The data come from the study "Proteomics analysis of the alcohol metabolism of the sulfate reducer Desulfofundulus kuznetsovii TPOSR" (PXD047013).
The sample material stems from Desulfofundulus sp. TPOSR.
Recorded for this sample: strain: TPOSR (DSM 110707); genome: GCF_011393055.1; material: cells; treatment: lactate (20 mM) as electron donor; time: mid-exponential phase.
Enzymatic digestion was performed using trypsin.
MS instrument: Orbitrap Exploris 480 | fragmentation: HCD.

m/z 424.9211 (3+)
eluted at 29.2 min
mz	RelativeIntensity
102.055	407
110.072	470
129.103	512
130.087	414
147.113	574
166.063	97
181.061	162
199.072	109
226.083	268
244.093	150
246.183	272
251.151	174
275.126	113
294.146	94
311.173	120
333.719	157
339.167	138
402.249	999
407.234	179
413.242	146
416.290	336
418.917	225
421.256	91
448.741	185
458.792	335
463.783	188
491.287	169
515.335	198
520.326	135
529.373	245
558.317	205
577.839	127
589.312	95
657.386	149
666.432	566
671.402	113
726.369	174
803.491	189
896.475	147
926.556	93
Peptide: ENLIHHIGIVK
Posterior probability: 99%
Mods: none; Formula: C58H97N17O15; Monoisotopic mass: 1271.7350 Da; Explained intensity: 78%; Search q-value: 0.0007; From protein: Formate--tetrahydrofolate ligase (fhs, A0A1M6DXT7); Protein positions: 387-397; Peptide ends: one end was not made by the enzyme
Labelled peaks:
* 102.055 = a1
* 110.072 = imm. H
* 129.103 = y1-H2O
* 130.087 = y1-NH3
* 147.113 = y1
* 226.083 = b2-H2O
* 244.093 = b2
* 246.183 = y2
* 251.151 = internal-IH
* 275.126 = internal-HH
* 333.719 = y6++
* 339.167 = b3-H2O
* 402.249 = y7++
* 416.290 = y4
* 418.917 = p-H2O+++
* 421.256 = internal-HIGI
* 448.741 = b8-H2O++
* 458.792 = y8++
* 515.335 = y9++
* 529.373 = y5
* 589.312 = b5-H2O
* 666.432 = y6
* 726.369 = b6-H2O
* 803.491 = y7
* 896.475 = b8-H2O